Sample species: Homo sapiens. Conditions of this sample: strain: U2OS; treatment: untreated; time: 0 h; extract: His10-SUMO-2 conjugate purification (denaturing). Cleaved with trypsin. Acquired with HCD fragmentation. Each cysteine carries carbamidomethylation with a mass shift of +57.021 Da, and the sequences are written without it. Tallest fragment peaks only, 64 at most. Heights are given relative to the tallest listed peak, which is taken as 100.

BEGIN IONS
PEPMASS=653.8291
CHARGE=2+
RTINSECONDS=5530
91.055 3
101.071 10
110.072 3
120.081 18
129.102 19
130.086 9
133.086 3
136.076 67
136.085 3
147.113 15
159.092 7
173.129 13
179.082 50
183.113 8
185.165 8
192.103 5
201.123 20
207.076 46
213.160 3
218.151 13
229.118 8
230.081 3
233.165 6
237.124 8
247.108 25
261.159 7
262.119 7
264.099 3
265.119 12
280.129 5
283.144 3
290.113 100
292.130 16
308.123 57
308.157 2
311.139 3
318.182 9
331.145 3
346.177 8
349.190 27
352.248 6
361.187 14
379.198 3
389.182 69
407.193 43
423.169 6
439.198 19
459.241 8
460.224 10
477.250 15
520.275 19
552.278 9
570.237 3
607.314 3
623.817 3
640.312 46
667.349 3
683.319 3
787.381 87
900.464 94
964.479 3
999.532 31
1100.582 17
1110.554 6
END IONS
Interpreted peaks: 290.113: b2-H2O, 900.464: y7, 787.381: y6, 389.182: b3-H2O, 136.076: Imm-Y, 308.123: b2, 179.082: a1, 640.312: y5, 207.076: b1, 407.193: b3, 999.532: y8, 349.190: y3, 201.123: y2-NH3, 439.198: int(FYQ), 129.102: y1-H2O, 520.275: b4, 120.081: Imm-F, 1100.582: y9, 292.130: int(YQ), 147.113: y1, 477.250: y4, 218.151: y2, 460.224: y4-NH3, 101.071: Imm-Q, 130.086: y1-NH3, 552.278: int(LFYQ), 185.165: int(VL-CO), 459.241: y4-H2O, 261.159: int(LF), 233.165: int(LF-CO), 423.169: int(YQM), 280.129: a2, 570.237: int(FYQM), 213.160: int(VL), 311.139: int(FY), 379.198: a3, 283.144: int(FY-CO), 667.349: b5, 331.145: int(QMA)
Proposed peptide: [Carbamyl]-YTVLFYQMAK (99%)
Mods: carbamylation on the N-terminus
Formula: C62H91N13O16S
Calculated monoisotopic mass: 1305.6427 Da
Bonds covered: 9 of 9
Protein: Zinc finger MYM-type protein 4 (ZMYM4, Q5VZL5)
Taxon: Homo sapiens
Observed mass: 1305.644 Da